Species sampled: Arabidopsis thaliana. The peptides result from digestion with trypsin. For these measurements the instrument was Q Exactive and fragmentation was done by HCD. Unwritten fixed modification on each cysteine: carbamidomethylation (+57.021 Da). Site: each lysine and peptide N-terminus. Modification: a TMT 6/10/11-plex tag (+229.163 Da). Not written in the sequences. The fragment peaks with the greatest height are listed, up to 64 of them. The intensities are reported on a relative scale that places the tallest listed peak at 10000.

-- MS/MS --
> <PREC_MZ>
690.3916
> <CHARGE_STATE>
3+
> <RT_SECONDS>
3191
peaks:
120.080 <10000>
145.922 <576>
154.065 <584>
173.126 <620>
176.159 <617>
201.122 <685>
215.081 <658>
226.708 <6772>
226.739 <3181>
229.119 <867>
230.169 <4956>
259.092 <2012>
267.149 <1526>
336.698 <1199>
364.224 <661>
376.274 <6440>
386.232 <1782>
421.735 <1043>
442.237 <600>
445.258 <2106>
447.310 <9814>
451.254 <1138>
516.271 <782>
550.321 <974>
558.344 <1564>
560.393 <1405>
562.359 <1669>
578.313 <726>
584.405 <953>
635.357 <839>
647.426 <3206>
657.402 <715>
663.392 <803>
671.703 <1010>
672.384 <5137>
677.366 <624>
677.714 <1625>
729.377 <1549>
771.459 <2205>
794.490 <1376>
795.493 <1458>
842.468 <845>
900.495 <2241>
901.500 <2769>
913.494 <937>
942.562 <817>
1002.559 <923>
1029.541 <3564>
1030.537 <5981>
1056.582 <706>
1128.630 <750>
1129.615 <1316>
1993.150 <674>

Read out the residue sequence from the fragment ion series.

Precursor: m/z 690.3916; charge: 3+; neutral mass: 2068.153 Da.

The y series is read from the C-terminus and starts from water plus a proton (19.018):
y1 376.274: +357.256 = K(+229.16)
y2 447.310: +71.036 = A
y3 560.393: +113.083 = L/I
y4 647.426: +87.033 = S
y5 794.490: +147.064 = F
MH+ - last y ion: 1274.67 = a gap that this step does not resolve

We read the b series from the N-terminus, starting from a proton (1.007):
b2 445.258: +444.251 = a gap, perhaps N + T, or Q + S, after taking off the terminal +229.16
b3 558.344: +113.086 = L/I
b4 672.384: +114.040 = N
b5 771.459: +99.075 = V
b6 900.495: +129.036 = E
b7 1029.541: +129.046 = E

Between the cleavages of b 1029.541 and y 794.490, by the precursor mass: 246.14 = a gap, perhaps F + V

Combined: (444.251 Da)LNVEE(246.14 Da)FSLAK. These steps give only the mass of each gap. L is written for L/I.

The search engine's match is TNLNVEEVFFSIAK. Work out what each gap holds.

(+229.16)-TN accounts for the 444.251 gap (calc. 444.254).
VF accounts for the 246.14 gap (calc. 246.137).
Peptide mass: 2068.161 Da (calculated).

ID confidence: 99%
Peak annotations: F immonium (120.08), int. SI-CO (173.13), int. SI (201.12), int. VE (229.12), tag ion (230.17), int. EE (259.09), y1+ (376.27), b2+ (445.26), y2+ (447.31), b3+ (558.34), y3+ (560.39), y4+ (647.43), b4+ (672.38), b5+ (771.46), y5+ (794.49), b6+ (900.50), b7+ (1029.54)